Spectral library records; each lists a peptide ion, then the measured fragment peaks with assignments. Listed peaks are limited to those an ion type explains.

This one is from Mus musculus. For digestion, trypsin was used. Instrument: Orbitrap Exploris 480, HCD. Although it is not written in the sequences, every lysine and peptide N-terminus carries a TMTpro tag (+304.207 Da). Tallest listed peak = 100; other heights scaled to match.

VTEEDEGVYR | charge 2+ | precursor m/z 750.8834
(136.08,31) = imm. Y
(158.09,20) = y1-NH3
(175.12,62) = y1
(305.22,28) = tag ion
(321.16,28) = y2-NH3
(404.29,21) = b1
(494.28,56) = y4
(623.32,100) = y5
(738.34,26) = y6
(867.39,31) = y7
(878.45,27) = b5
(1007.49,21) = b6
(1064.52,27) = b7
(1097.48,26) = y9
Estimated confidence: 0.99

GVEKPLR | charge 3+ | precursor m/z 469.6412
(175.12,100) = y1
(305.22,40) = tag ion
(368.23,31) = y3-NH3
(385.26,33) = y3
(409.29,21) = y4(2+)
(461.31,19) = b2
(511.83,65) = b4(2+)
(590.35,23) = b3
Estimated confidence: 0.95

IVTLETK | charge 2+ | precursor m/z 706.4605
(305.22,100) = tag ion
(390.31,26) = a1
(418.30,70) = b1
(451.32,80) = y1
(517.37,24) = b2
(552.37,23) = y2
(618.42,21) = b3
(731.51,10) = b4
(860.55,10) = b5
(895.55,11) = y5
(994.62,13) = y6
Estimated confidence: 0.98

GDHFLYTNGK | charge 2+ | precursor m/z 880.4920
(305.22,29) = tag ion
(451.32,23) = y1
(477.27,100) = b2
(508.35,37) = y2
(586.33,33) = a3
(614.33,85) = b3
(622.39,27) = y3
(723.44,45) = y4
(733.40,49) = a4
(761.39,69) = b4
(846.48,15) = a5
(874.48,51) = b5
(886.50,43) = y5
(999.59,21) = y6
(1037.54,26) = b6
(1038.55,33) = b6 13C
(1146.66,12) = y7
Estimated confidence: 0.99

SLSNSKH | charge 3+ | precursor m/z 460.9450
(156.08,43) = y1
(294.70,86) = y2(2+)
(305.22,83) = tag ion
(392.25,51) = b1
(455.27,25) = precursor-NH3(3+)
(564.37,49) = a3
(588.38,56) = y2
(592.37,76) = b3
(613.38,23) = b6(2+)
(765.45,27) = a5
(775.43,20) = b5-H2O
(789.46,20) = y4
(793.44,100) = b5
Estimated confidence: 0.85

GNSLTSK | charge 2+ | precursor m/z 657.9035
(305.22,71) = tag ion
(362.24,29) = b1
(451.32,86) = y1
(476.28,42) = b2
(535.32,18) = a3
(538.36,81) = y2
(563.32,69) = b3
(639.40,100) = y3
(648.41,39) = a4
(649.39,21) = precursor-NH3(2+)
(676.40,91) = b4
(752.49,33) = y4
(777.45,72) = b5
(839.52,29) = y5
(846.47,15) = b6-H2O
(864.48,39) = b6
(953.57,20) = y6
Estimated confidence: 0.99